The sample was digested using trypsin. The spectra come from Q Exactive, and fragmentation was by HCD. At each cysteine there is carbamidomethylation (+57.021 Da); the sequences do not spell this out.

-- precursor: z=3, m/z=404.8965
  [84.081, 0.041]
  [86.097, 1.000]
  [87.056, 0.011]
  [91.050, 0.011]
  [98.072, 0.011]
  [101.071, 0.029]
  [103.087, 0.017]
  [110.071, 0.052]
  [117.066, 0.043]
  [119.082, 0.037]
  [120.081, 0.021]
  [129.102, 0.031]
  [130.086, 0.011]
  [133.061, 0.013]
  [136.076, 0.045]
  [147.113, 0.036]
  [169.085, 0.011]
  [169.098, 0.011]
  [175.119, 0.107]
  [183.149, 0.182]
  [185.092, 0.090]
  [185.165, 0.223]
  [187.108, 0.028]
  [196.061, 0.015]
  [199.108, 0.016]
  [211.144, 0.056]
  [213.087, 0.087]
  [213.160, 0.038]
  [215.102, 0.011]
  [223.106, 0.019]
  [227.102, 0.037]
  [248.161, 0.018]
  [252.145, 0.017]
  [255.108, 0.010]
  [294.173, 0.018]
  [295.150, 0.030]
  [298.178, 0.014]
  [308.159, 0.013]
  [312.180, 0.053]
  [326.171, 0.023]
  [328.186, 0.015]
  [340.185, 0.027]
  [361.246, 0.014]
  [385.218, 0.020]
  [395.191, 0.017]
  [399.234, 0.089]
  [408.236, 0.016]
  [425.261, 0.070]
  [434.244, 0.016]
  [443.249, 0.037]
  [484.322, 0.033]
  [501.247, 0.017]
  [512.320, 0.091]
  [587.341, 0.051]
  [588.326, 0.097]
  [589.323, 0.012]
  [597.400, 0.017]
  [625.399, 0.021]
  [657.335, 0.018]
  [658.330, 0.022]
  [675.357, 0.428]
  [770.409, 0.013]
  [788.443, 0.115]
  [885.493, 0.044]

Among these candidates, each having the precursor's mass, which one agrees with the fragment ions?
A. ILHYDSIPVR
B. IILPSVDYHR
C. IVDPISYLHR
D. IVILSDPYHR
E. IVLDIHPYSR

IVDPISYLHR (C).

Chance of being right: 99%
Peaks accounted for: imm L/I (86.10); imm H (110.07); imm Y (136.08); y1 (175.12); int(PI-CO) (183.15); int(DP-CO) (185.09); a2 (185.17); int(VD-CO) (187.11); int(PI) (211.14); int(DP) (213.09); b2 (213.16); int(VD) (215.10); y2-NH3 (295.15); int(PIS) (298.18); y2 (312.18); int(DPI) (326.17); b3 (328.19); y3-NH3 (408.24); y3 (425.26); y7-H2O++ (434.24); y7++ (443.25); int(SYLH) (501.25); y4 (588.33); y5-NH3 (658.33); y5 (675.36); b7-H2O (770.41); y6 (788.44); y7 (885.49)